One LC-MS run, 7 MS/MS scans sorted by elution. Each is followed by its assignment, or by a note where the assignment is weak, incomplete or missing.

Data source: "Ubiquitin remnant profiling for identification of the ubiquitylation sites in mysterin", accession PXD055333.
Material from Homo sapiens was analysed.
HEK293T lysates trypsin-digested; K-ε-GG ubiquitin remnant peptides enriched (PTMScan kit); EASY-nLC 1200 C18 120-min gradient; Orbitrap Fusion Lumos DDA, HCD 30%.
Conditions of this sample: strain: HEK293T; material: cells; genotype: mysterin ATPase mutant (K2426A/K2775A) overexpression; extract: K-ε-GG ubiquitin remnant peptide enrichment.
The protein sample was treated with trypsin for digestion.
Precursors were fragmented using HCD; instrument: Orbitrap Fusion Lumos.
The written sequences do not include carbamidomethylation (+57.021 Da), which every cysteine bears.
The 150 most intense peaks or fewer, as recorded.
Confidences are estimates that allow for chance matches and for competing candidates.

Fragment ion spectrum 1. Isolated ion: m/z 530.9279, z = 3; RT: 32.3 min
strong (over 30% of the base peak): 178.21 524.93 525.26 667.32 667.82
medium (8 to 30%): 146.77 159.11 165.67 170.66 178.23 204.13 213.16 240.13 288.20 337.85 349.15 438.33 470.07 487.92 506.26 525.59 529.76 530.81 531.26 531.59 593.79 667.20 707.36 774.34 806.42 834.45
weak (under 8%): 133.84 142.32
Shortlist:
  EKFQDHVK[GG]TCGK, 0.65
  EKFQDHVKTCGK[GG], 0.25
Same sequence; the site is what is uncertain.
Identified fragments, taking the likeliest candidate: 204.13 = y2 | 240.13 = b2-H2O | 524.93 = precursor-H2O+++ | 525.26 = precursor-H2O+++ 13C | 525.59 = precursor-H2O+++ 13C2 | 593.79 = y9++ | 667.32 = y10++ | 667.82 = y10++ 13C | 707.36 = y5 | 806.42 = y6

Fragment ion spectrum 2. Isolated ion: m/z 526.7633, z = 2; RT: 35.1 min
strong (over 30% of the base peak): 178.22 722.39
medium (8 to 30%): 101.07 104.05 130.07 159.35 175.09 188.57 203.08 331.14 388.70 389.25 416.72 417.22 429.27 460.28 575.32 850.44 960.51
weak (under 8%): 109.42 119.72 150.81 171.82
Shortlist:
  MAQFDAK[GG]K, 0.80
  MAQFDAKK[GG], 0.20
Same sequence; the site is what is uncertain.
Identified fragments, taking the likeliest candidate: 101.07 = immonium Q | 104.05 = immonium M | 175.09 = a2 | 203.08 = b2 | 331.14 = b3 | 389.25 = y2 | 416.72 = y6-H2O++ | 417.22 = y6-NH3++ | 460.28 = y3 | 575.32 = y4 | 722.39 = y5 | 850.44 = y6

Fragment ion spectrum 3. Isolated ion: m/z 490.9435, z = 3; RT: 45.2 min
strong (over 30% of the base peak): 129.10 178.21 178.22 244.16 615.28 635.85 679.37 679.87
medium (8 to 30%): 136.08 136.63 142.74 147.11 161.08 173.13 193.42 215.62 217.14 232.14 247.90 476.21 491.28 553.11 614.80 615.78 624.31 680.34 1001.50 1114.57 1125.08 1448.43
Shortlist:
  ISGDK[GG]KLEEIPK, 0.45
  ISGDKK[GG]LEEIPK, 0.45
Same sequence; the site is what is uncertain.
Identified fragments, taking the likeliest candidate: 129.10 = y1-H2O | 147.11 = y1 | 173.13 = a2 | 244.16 = y2 | 635.85 = y10++ | 679.37 = y11++ | 679.87 = y11++ 13C | 1114.57 = b9

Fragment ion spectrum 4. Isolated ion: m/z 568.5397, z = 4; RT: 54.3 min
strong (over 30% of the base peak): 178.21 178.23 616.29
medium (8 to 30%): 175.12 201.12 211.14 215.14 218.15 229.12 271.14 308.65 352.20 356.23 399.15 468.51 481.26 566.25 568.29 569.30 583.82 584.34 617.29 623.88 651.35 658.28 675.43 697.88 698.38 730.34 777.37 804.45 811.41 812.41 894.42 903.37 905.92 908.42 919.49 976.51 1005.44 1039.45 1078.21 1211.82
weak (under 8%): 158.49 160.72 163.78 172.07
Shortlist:
  VELK[GG]GTVRPANDFNPDADAK, 0.90
PTMs: a diglycine remnant of ubiquitin on K4 | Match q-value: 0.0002
Identified fragments: 201.12 = a2 | 218.15 = y2 | 229.12 = b2 | 308.65 = y6++ | 399.15 = internal-PDAD | 584.34 = b4 | 616.29 = y6 | 617.29 = y6 13C | 697.88 = b12++ | 698.38 = b12++ 13C | 730.34 = y7

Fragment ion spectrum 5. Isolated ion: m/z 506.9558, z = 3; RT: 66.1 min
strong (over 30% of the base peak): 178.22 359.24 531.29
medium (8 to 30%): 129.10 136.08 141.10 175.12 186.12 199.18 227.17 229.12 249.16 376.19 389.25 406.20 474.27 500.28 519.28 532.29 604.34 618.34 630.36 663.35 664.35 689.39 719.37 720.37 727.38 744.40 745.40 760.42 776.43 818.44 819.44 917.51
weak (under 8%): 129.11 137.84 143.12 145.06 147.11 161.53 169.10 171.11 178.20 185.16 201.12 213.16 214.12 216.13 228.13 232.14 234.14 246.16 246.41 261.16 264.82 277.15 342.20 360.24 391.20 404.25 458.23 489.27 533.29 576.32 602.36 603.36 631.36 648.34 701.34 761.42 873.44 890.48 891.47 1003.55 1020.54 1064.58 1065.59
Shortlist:
  ILVEFVVDSQK[GG]K, 0.95
PTMs: a diglycine remnant of ubiquitin on K11 | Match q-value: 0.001
Identified fragments: 129.10 = y1-H2O | 147.11 = y1 | 199.18 = a2 | 227.17 = b2 | 389.25 = y2 | 500.28 = y3-NH3 | 602.36 = b5 | 603.36 = b5 13C | 604.34 = y4 | 719.37 = y5 | 720.37 = y5 13C | 818.44 = y6 | 819.44 = y6 13C | 917.51 = y7 | 1064.58 = y8 | 1065.59 = y8 13C

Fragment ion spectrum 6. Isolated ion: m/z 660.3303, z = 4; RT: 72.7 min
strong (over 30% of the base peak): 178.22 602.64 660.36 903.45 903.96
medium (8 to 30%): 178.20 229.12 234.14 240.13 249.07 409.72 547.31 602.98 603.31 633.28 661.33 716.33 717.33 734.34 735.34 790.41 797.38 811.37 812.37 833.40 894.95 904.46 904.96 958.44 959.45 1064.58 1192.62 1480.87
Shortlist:
  EKEEFAVPENSSVQQFK[GG]EAISK, 0.90
PTMs: a diglycine remnant of ubiquitin on K17 | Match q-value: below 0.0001
Identified fragments: 234.14 = y2 | 240.13 = b2-H2O | 547.31 = y5 | 602.64 = y15+++ | 602.98 = y15+++ 13C | 603.31 = y15+++ 13C2 | 716.33 = b6-H2O | 717.33 = b6-H2O 13C | 734.34 = b6 | 790.41 = y13++ | 833.40 = b7 | 894.95 = y15-NH3++ | 903.45 = y15++ | 903.96 = y15++ 13C | 904.46 = y15++ 13C2 | 904.96 = y15++ 13C3 | 1064.58 = y8 | 1192.62 = y9

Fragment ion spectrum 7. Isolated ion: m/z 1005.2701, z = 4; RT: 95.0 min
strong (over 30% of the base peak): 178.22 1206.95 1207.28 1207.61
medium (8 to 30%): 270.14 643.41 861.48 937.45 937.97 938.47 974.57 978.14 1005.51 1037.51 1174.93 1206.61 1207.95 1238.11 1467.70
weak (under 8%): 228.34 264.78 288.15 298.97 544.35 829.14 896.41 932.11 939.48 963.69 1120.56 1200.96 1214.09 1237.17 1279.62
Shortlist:
  LSSLPFQK[GG]IQHSITAQDHQPTPDSCIISMVVGQLK, 0.60
Identified fragments: 270.14 = b3-H2O | 288.15 = b3 | 544.35 = y5 | 643.41 = y6 | 861.48 = y8 | 974.57 = y9 | 1206.61 = y31+++ | 1206.95 = y31+++ 13C | 1207.28 = y31+++ 13C2 | 1207.61 = y31+++ 13C3